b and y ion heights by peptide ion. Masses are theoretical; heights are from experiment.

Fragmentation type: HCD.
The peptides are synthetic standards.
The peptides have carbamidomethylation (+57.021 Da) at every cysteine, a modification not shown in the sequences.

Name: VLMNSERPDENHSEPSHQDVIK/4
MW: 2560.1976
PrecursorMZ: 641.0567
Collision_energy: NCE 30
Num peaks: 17
147.113 10 y1+
213.160 28 b2+
260.197 4 y2+
359.265 3 y3+
462.251 7 y8++
474.292 3 y4+
570.288 3 y10++
695.839 2 y12++
701.995 8 y18+++
734.987 7 b19+++
740.009 23 y19+++
760.360 3 y13++
783.689 100 y20+++
821.384 34 y21+++
923.495 19 y8+
1101.977 4 b19++
1139.569 4 y10+

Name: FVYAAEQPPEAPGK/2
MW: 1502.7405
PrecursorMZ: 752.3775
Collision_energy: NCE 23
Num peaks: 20
147.113 4 y1+
247.144 21 b2+
301.187 43 y3+
372.224 13 y4+
410.207 18 b3+
481.245 12 b4+
512.259 1 y10++
552.282 15 b5+
598.320 5 y6+
629.309 26 y12++
681.324 19 b6+
695.372 100 y7+
809.383 33 b7+
823.431 17 y8+
952.473 23 y9+
1023.511 26 y10+
1094.548 18 y11+
1132.531 4 b10+
1203.568 12 b11+
1257.611 14 y12+

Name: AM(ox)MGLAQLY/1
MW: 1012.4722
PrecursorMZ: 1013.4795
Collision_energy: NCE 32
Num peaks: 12
182.081 38 y1+
219.080 67 b2+
295.165 23 y2+
350.120 22 b3+
407.142 97 b4+
423.224 12 y3+
494.261 5 y4+
520.226 100 b5+
591.263 79 b6+
719.321 49 b7+
795.407 4 y7+
832.406 22 b8+

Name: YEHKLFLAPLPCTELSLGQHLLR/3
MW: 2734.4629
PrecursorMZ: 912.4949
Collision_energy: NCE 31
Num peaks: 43
175.119 9 y1+
288.203 9 y2+
362.217 2 y6++
401.287 7 y3+
418.759 4 y7++
430.172 21 b3+
462.275 7 y8++
501.774 7 b8++
518.817 5 y9++
538.346 14 y4+
550.300 26 b9++
558.267 14 b4+
606.842 11 b10++
633.862 3 y11++
666.405 6 y5+
671.351 17 b5+
713.877 7 y12++
723.426 43 y6+
735.384 4 b12++
762.404 100 y13++
818.420 12 b6+
818.946 4 y14++
836.510 23 y7+
850.429 5 b14++
867.472 20 y15++
902.991 14 y16++
923.542 50 y8+
931.504 17 b7+
950.487 3 b16++
959.533 4 y17++
1002.541 39 b8+
1033.067 4 y18++
1036.626 25 y9+
1099.569 5 b19++
1099.594 5 b9+
1153.656 2 y20++
1165.669 14 y10+
1212.678 31 b10+
1266.716 20 y11+
1426.747 11 y12+
1523.800 49 y13+
1636.884 3 y14+
1733.937 4 y15+

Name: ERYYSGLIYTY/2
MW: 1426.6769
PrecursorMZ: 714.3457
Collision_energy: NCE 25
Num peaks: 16
182.081 16 y1+
283.129 50 y2+
286.151 1 b2+
435.211 6 b7++
446.192 13 y3+
491.753 8 b8++
559.276 4 y4+
573.285 5 b9++
612.278 3 b4+
623.809 14 b10++
699.310 2 b5+
756.331 4 b6+
869.415 41 b7+
982.499 100 b8+
1145.563 53 b9+
1246.610 8 b10+

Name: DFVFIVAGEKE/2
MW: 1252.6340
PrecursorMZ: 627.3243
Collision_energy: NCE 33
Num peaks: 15
148.060 25 y1+
263.103 100 b2+
276.155 26 y2+
362.171 38 b3+
405.198 6 y3+
462.219 24 y4+
496.277 6 y9++
509.239 15 b4+
533.257 46 y5+
622.324 6 b5+
632.325 46 y6+
721.392 2 b6+
745.409 40 y7+
892.477 72 y8+
991.546 21 y9+

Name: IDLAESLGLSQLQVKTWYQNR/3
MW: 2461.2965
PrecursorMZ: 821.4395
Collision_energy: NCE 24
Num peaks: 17
229.118 25 b2+
342.202 26 b3+
413.239 12 b4+
542.282 5 b5+
580.284 6 y4+
629.314 6 b6+
732.391 10 y11++
742.398 7 b7+
775.907 26 y12++
799.420 12 b8+
832.449 11 y13++
860.960 100 y14++
917.502 26 y15++
961.018 62 y16++
1025.539 67 y17++
1061.058 32 y18++
1117.600 20 y19++

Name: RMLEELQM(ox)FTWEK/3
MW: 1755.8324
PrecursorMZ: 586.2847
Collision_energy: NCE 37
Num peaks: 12
147.113 17 y1+
201.120 4 b3++
276.155 10 y2+
401.233 14 b3+
462.235 17 y3+
530.276 38 b4+
563.282 18 y4+
659.318 100 b5+
710.351 17 y5+
772.402 22 b6+
857.386 9 y6+
900.461 10 b7+

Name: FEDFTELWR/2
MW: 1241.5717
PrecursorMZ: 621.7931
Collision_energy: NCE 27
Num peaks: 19
175.119 6 y1+
277.118 44 b2+
352.690 1 y5++
361.198 11 y2+
392.145 28 b3+
426.224 1 y6++
474.282 10 y3+
483.738 1 y7++
539.214 2 b4+
548.259 1 y8++
603.325 17 y4+
640.261 2 b5+
704.373 37 y5+
769.304 1 b6+
851.441 25 y6+
882.388 1 b7+
966.468 100 y7+
1068.467 1 b8+
1095.510 16 y8+

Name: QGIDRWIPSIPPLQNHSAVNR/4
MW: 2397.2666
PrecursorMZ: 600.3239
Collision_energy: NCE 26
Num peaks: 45
175.119 1 y1+
186.087 1 b2+
289.162 1 y2+
299.171 1 b3+
342.183 1 y6++
378.693 3 b6++
388.230 1 y3+
399.204 1 y7++
411.555 19 y11+++
435.235 4 b7++
449.249 1 y12+++
459.267 1 y4+
483.761 1 b8++
510.611 17 y14+++
519.776 1 y9++
527.277 3 b9++
546.299 3 y5+
568.302 9 y10++
570.299 1 b5+
583.819 1 b10++
616.828 100 y11++
618.332 2 b16+++
632.346 1 b11++
647.343 1 b17+++
662.366 1 y17+++
673.370 4 y12++
683.358 1 y6+
700.708 1 y18+++
716.886 3 y13++
738.403 1 y19+++
756.379 5 b6+
757.410 3 y20+++
765.413 28 y14++
797.401 1 y7+
801.444 1 b14++
821.955 1 y15++
869.463 10 b7+
925.460 1 y8+
1038.544 1 y9+
1053.548 2 b9+
1055.563 1 b19++
1135.597 1 y10+
1135.611 1 y20++
1166.632 3 b10+
1232.649 2 y11+

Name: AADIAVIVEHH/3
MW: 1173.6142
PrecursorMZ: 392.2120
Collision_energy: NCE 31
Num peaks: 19
143.081 42 b2+
156.077 100 y1+
258.108 38 b3+
261.127 6 y4++
293.136 50 y2+
317.669 11 y5++
371.193 37 b4+
402.722 4 y7++
422.178 37 y3+
442.230 27 b5+
459.264 2 y8++
516.777 1 y9++
521.247 71 y4+
541.298 8 b6+
552.296 1 y10++
634.331 58 y5+
733.399 20 y6+
804.436 25 y7+
917.520 1 y8+

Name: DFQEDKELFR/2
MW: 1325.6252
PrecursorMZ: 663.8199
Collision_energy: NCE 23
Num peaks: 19
175.119 11 y1+
263.103 11 b2+
322.187 7 y2+
391.161 14 b3+
435.271 12 y3+
468.743 2 y7++
520.204 8 b4+
532.772 48 y8++
564.314 12 y4+
606.306 100 y9++
635.231 9 b5+
692.409 25 y5+
763.326 2 b6+
807.436 20 y6+
892.368 6 b7+
936.479 26 y7+
1005.452 4 b8+
1064.537 10 y8+
1152.521 4 b9+